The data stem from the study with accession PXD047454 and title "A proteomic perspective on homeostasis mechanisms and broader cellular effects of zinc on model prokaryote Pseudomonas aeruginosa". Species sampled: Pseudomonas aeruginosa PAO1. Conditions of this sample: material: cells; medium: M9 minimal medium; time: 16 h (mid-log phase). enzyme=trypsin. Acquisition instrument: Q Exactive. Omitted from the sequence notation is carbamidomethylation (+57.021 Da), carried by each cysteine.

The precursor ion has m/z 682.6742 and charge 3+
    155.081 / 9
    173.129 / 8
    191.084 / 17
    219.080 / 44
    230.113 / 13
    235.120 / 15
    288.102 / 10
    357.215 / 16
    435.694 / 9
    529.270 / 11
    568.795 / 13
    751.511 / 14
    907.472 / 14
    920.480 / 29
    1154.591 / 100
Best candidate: M[Oxidation]ASLMTQIPHTSAAQTVSR (0.60)
Peak identities:
155.081 b2-64
191.084 a2
219.080 b2
230.113 int TQ
235.120 int PH
288.102 b3-18
529.270 y10(2+)
568.795 y11-18(2+)
920.480 y9
1154.591 y11